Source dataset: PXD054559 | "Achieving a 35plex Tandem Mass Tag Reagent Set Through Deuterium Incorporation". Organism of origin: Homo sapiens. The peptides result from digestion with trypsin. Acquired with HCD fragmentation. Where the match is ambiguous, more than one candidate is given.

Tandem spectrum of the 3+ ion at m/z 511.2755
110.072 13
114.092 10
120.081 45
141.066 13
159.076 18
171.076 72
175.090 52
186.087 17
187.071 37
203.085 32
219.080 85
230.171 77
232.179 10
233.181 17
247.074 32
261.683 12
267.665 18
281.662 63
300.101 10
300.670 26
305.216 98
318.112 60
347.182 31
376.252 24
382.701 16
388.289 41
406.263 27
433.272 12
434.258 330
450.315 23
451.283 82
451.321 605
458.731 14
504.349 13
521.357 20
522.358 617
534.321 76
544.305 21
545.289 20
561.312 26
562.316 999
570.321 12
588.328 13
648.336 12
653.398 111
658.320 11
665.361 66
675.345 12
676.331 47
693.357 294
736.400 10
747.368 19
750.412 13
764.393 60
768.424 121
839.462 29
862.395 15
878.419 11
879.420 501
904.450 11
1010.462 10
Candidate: [+304.2071]-EQMADMAK[+304.2071] (99%)
Mods: a TMTpro tag on the N-terminus and a TMTpro tag on K8; Elemental formula: C52[13C]14H112N12[15N]4O20S2; Monoisotopic mass: 1530.8031 Da; Precursor error: +1.0 ppm; Intensity explained: 86%; Bond coverage: 7 of 7; Protein: Msx2-interacting protein (SPEN, Q96T58); Protein positions: 1318-1325; Protein's organism: Homo sapiens; Measured neutral mass: 1530.805 Da
Interpreted peaks: 451.32 y1, 522.36 y2, 261.68 y2^2, 653.40 y3, 768.42 y4, 839.46 y5, 434.26 b1, 562.32 b2, 693.36 b3, 764.39 b4, 879.42 b5, 1010.46 b6, 504.35 y2-H2O, 750.41 y4-H2O, 544.31 b2-H2O, 545.29 b2-NH3, 675.35 b3-H2O, 676.33 b3-NH3, 747.37 b4-NH3, 862.40 b5-NH3, 406.26 a1, 534.32 a2, 665.36 a3, 736.40 a4, 159.08 internal AD-CO, 175.09 internal MA-CO, 187.07 internal AD, 203.09 internal MA, 219.08 internal DM-CO, 247.07 internal DM, 318.11 internal MAD, 305.22 whole tag